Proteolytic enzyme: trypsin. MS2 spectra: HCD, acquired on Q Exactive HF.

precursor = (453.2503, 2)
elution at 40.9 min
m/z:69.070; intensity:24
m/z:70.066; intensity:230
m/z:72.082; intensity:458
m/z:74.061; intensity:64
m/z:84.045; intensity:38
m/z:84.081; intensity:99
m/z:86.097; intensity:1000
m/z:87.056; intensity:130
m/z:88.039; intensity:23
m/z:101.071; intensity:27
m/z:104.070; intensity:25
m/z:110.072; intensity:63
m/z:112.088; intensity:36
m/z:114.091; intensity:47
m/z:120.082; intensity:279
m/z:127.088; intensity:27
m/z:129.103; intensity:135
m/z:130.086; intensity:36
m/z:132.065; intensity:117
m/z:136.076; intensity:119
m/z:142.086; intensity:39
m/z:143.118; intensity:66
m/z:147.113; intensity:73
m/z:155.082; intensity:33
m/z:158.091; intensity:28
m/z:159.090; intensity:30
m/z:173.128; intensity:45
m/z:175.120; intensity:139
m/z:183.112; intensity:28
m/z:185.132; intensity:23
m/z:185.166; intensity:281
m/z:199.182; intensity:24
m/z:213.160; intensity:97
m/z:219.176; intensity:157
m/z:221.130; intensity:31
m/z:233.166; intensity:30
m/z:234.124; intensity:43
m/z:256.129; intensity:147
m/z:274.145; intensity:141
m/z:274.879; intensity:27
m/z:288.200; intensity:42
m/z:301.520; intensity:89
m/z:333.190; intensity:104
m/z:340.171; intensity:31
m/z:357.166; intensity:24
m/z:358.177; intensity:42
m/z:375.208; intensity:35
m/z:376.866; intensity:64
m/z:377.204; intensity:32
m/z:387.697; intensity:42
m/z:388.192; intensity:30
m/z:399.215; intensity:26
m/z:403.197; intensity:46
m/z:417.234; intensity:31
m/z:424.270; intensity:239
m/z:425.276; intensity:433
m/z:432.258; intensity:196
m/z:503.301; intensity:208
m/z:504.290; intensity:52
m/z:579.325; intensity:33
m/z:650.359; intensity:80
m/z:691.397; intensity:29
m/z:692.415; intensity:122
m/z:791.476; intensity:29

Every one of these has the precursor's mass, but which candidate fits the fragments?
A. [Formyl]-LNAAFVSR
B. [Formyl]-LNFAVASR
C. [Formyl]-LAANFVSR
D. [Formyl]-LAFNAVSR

B

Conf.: 90%
Ions assigned:
72.082  Imm-V
86.097  Imm-L/I
87.056  Imm-N
112.088  Imm-R-NH3
114.091  a_1
120.082  Imm-F
142.086  b_1
158.091  y_1-NH3
175.120  y_1
256.129  b_2
333.190  y_3
375.208  a_3
403.197  b_3
432.258  y_4
503.301  y_5
650.359  y_6